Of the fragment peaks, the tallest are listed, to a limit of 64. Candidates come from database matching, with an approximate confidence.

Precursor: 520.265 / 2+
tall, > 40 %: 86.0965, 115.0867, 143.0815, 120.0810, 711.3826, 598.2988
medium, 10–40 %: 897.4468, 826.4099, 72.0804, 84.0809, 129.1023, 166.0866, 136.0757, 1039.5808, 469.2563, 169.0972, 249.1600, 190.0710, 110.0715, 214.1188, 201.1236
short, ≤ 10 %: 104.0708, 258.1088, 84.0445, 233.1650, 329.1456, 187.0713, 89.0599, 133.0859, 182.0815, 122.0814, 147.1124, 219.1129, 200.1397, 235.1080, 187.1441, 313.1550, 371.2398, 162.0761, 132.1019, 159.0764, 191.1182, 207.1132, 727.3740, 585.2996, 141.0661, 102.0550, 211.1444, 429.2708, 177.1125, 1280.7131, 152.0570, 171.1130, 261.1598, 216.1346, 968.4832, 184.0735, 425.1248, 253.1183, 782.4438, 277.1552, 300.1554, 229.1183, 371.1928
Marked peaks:
y1	166.0866
y2	313.1550
y3	469.2563
y4	598.2988
y5	711.3826
y6	826.4099
y7	897.4468
y8	968.4832
b2	143.0815
b3	214.1188
b4	329.1456
b7	727.3740
a2	115.0867
internal AD-CO	159.0764
internal AD	187.0713
internal DL-CO	201.1236
internal DL	229.1183
internal AAD	258.1088
internal ADL	300.1554
internal AADL	371.1928
imm. E-H2O	84.0445
imm. L/I	86.0965
imm. E	102.0550
imm. F	120.0810
ID: AAADLERFF
ID confidence: 0.99
PTMs: none
Molecular formula: C48H70N12O14
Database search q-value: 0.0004
From protein: Protein FAM110A (FAM110A, Q9BQ89)
Species: Homo sapiens
Measured neutral mass: 1038.515 Da
Residues whose order the peaks leave open: none

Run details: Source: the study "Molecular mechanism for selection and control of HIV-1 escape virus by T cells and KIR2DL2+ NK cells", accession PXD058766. Species in the dataset: Homo sapiens and Human immunodeficiency virus 1. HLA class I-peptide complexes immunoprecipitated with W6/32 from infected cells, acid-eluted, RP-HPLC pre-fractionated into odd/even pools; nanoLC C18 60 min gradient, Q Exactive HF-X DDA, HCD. Experimental condition: strain: CD4.221-C*12:02; material: B lymphoblastoid cells; treatment: HIV-1 NL4-3 PolV472A infection; genotype: virus Pol V472A mutant; time: 3 days post infection; extract: HLA class I peptides (W6/32 immunoprecipitation); fraction: even fraction pool. No enzymatic digestion preceded the measurement of these peptides.